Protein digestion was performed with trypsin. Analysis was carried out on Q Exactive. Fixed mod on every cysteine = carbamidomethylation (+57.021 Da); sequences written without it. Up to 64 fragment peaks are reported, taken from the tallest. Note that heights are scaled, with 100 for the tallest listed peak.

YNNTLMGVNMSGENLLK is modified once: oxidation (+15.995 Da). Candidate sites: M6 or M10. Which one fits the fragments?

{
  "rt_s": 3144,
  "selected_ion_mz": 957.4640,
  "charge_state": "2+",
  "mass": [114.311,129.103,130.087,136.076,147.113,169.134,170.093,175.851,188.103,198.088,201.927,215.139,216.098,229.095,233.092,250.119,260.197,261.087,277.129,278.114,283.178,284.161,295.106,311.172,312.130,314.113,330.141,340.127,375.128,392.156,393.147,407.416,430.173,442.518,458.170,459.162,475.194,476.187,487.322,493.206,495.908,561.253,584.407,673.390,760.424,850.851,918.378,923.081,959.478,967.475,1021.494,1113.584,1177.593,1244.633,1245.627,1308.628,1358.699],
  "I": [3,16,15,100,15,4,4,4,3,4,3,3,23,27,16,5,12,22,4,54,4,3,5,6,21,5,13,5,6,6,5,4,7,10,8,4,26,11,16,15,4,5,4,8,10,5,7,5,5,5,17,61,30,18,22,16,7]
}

Localization to M10 is in line with y9 at 1021.494 and y11 at 1177.593; localization to M6 is not. The residue carrying it is M10: YNNTLMGVNM[Oxidation]SGENLLK.

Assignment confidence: 99%
Ions assigned: 147.113 y1; 260.197 y2; 487.322 y4; 673.390 y6; 760.424 y7; 1021.494 y9; 1177.593 y11; 1308.628 y12; 278.114 b2; 392.156 b3; 493.206 b4; 129.103 y1-H2O; 130.087 y1-NH3; 1113.584 y11-CH4SO; 1244.633 y12-CH4SO; 261.087 b2-NH3; 375.128 b3-NH3; 475.194 b4-H2O; 250.119 a2; 188.103 int. NT-CO; 198.088 int. NT-H2O; 215.139 int. TL; 216.098 int. NT; 229.095 int. NN; 312.130 int. NNT-H2O; 330.141 int. NNT; 136.076 Y immonium; 1245.627 y12-CH4SO+i